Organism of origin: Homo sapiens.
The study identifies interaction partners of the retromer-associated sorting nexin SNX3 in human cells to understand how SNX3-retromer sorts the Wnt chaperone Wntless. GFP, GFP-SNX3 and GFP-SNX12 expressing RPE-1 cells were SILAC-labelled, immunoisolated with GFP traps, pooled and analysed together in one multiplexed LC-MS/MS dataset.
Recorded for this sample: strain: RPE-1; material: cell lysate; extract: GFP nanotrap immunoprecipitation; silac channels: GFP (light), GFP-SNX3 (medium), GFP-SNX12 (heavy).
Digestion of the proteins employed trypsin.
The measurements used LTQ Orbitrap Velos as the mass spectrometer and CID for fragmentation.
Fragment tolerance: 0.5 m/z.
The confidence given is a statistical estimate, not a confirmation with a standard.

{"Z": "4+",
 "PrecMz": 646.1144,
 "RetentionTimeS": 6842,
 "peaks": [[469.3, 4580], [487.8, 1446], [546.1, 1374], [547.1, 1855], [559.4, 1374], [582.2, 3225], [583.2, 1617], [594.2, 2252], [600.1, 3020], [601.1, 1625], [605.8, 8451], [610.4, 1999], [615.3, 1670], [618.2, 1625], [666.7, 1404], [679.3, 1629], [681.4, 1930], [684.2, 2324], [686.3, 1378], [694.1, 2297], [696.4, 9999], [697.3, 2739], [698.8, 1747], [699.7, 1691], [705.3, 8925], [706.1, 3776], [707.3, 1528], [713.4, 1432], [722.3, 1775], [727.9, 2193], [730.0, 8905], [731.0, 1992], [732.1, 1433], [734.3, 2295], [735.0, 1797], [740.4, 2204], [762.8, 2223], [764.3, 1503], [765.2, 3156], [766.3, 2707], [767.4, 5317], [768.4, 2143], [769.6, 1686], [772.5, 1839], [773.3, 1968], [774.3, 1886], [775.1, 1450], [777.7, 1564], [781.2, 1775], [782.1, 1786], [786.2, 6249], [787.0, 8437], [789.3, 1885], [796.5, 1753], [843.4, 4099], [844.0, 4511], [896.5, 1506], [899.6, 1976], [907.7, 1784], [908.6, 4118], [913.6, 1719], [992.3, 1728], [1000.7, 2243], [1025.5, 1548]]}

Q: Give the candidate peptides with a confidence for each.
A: K(+8)ISELDAFLK(+8)EPALNEANLSNLK(+8) - 99%

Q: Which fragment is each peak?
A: 469.3: y4; 582.2: y5; 696.4: y6; 767.4: y7; 896.5: y8; 765.2: b7; 1025.5: b9; 730.0: b13 2+; 786.2: b14 2+; 843.4: b15 2+; 605.8: b16 3+; 1000.7: b18 2+; 705.3: b19 3+; 583.2: y5 13C; 697.3: y6 13C; 768.4: y7 13C

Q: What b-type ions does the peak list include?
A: b7, b9, b13, b14, b15, b16, b18 and b19.

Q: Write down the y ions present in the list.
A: y4, y5, y6, y7 and y8.

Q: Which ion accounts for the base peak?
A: Peak at m/z 696.4, assigned y6: the last 6 residues (NLSNLK), charge 1+.

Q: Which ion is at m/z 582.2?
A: The peak at m/z 582.2 is assigned to y5, which represents the last 5 residues (LSNLK), charge 1+.